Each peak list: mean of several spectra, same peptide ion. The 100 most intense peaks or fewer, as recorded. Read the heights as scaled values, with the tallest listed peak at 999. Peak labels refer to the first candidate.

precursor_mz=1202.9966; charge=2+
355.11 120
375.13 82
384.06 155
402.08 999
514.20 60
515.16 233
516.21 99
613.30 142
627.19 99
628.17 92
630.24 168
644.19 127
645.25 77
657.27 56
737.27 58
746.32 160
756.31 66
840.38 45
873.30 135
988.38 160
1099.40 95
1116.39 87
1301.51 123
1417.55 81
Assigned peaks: 630.24 y5; 988.38 y8; 613.30 y5-NH3; 873.30 y7; 1301.51 y11; 355.11 y3-H2O; 516.21 b5; 627.19 b6-H2O; 1099.40 y9-NH3; 1116.39 y9; 375.13 a4; 1417.55 b13; 645.25 b6; 756.31 b7-NH3
ID: TDN(deam)AIEQTDDGQQDQDQEPEK
Confidence in the match: 70%
Next best: TDNAIEQ(deam)TDDGQQDQDQEPEK, 15%; another sequence or form, 15%
Positional isomers that this scan does not fully resolve.

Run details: Sampled organism(s): Zea mays. The spectra were recorded with HCD fragmentation. Expect fragment mass errors of up to 0.5 m/z.